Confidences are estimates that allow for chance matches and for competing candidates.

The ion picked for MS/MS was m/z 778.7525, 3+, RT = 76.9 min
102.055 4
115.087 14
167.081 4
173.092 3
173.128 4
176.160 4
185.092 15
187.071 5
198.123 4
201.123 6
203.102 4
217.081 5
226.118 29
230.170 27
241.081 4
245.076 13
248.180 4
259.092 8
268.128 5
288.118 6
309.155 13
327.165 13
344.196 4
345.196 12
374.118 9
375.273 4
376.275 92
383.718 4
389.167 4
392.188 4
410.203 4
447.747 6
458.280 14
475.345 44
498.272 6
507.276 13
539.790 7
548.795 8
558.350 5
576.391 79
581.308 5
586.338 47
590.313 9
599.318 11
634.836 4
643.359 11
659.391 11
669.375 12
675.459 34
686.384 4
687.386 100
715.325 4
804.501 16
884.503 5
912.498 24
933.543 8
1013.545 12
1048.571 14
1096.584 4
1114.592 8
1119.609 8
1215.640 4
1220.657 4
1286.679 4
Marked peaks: 376.275 = y1 +K[+229.1629], 475.345 = y2 +V, 576.391 = y3 +T, 675.459 = y4 +V, 804.501 = y5 +E, 933.543 = y6 +E, 1048.571 = y7 +D, 1119.609 = y8 +A, 1220.657 = y9 +T, 345.196 = b1 +[+229.1629]-D, 458.280 = b2 +L, 586.338 = b3 +Q, 687.386 = b4 +T, 912.498 = b6 +PQ, 1013.545 = b7 +T, 1114.592 = b8 +T, 1215.640 = b9 +T, 1286.679 = b10 +A, 669.375 = b4-H2O, 1096.584 = b8-H2O, 659.391 = a4, 884.503 = a6, 173.092 = internal TA, 173.128 = internal VT-CO, 185.092 = internal TT-H2O, 187.071 = internal AD, 198.123 = internal PQ-CO, 201.123 = internal VT, 203.102 = internal TT, 217.081 = internal DE-CO, 226.118 = internal PQ, 241.081 = internal EE-H2O, 245.076 = internal DE, 259.092 = internal EE, 288.118 = internal TAD, 309.155 = internal QTP-H2O, 327.165 = internal QTP, 374.118 = internal DEE, 389.167 = internal TTAD, 102.055 = immonium E, 230.170 = intact tag
Proposed peptide: [+229.1629]-DLQTPQTTTADEEVTVK[+229.1629], firm, 99%
Formula: C94[13C]8H170N22[15N]2O37
Precursor mass error: -0.5 ppm
Matched intensity: 84%
Bond coverage: 15 of 16
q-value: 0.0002
Measured neutral mass: 2333.236 Da
Cleavage: one end was not made by the enzyme
Order taken from the database: P5-Q6

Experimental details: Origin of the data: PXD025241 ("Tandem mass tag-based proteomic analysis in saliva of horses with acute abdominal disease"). The sample under study is from Equus caballus. The study asks how the salivary proteome of horses changes with acute abdominal disease, to find possible biomarkers. Saliva from diseased horses and healthy horses was labelled with TMT 6-plex and run in multiplexed sets, each containing a pooled internal standard. Sample details: material: saliva; mixed conditions: acute abdominal disease and healthy horses with pooled internal standard. Proteins were cut into peptides with trypsin. The spectra were recorded on Q Exactive Plus.